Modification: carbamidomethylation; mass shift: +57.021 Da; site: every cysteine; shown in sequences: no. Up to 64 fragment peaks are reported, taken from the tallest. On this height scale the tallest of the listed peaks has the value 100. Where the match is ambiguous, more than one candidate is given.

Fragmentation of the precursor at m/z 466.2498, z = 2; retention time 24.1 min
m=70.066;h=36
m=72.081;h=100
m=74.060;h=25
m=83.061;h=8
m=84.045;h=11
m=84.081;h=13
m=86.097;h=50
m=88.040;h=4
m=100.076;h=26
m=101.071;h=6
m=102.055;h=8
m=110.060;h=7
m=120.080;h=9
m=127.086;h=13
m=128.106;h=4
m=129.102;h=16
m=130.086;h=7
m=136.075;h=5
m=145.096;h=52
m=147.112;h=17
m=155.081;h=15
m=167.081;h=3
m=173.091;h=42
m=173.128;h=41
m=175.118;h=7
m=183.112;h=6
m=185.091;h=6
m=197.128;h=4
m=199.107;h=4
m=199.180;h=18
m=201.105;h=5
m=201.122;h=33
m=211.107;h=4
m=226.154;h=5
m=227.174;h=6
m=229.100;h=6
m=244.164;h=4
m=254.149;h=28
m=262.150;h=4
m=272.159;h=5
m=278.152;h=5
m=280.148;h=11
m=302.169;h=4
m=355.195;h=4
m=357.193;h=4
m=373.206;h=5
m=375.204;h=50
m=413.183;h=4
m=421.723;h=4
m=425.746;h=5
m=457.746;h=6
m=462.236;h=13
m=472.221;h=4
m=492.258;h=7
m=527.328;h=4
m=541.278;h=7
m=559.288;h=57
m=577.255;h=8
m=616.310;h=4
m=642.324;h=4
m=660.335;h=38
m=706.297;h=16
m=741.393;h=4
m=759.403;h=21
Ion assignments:
- 147.11: y1 +K
- 278.15: y2 +M
- 375.20: y3 +P
- 462.24: y4 +S
- 559.29: y5 +P
- 280.15: y5++
- 660.34: y6 +T
- 759.40: y7 +V
- 173.09: b2 +AT
- 272.16: b3 +V
- 373.21: b4 +T
- 129.10: y1-H2O
- 130.09: y1-NH3
- 357.19: y3-H2O
- 541.28: y5-H2O
- 642.32: y6-H2O
- 741.39: y7-H2O
- 421.72: y8-H2O++
- 155.08: b2-H2O
- 254.15: b3-H2O
- 355.20: b4-H2O
- 145.10: a2
- 244.16: a3
- 167.08: int(PS-H2O)
- 173.13: int(TV-CO)
- 183.11: int(TV-H2O)
- 185.09: int(PS)
- 199.11: int(TP)
- 201.11: int(PM-CO)
- 201.12: int(TV)
- 229.10: int(PM)
- 302.17: int(TVT)
- 413.18: int(PSPM)
- 70.07: imm P
- 72.08: imm V
- 74.06: imm T
- 84.08: imm K-NH3
Matches:
#1 ATVTPSPMK [99%]
Modifications: none; Molecular formula: C40H70N10O13S; Monoisotopic mass: 930.4845 Da; Mass error: +0.6 ppm; Intensity explained: 73%; Backbone bonds with an ion: 7 of 8; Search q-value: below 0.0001; Protein match: Nuclear casein kinase and cyclin-dependent kinase substrate 1a (NUCKS1, A0A671VQ58); Residues: 219-227; Taxon: Sparus aurata; Stretches of unproven order: A1-T2

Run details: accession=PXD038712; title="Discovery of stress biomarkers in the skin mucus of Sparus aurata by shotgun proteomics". In terms of species, the sample is from Sparus aurata. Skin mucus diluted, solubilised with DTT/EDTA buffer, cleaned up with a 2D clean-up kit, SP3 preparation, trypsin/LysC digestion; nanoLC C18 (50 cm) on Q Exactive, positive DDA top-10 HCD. The sample: material: skin mucus; treatment: hypoxia. Digestion protease: trypsin. The instrument in this experiment was Q Exactive.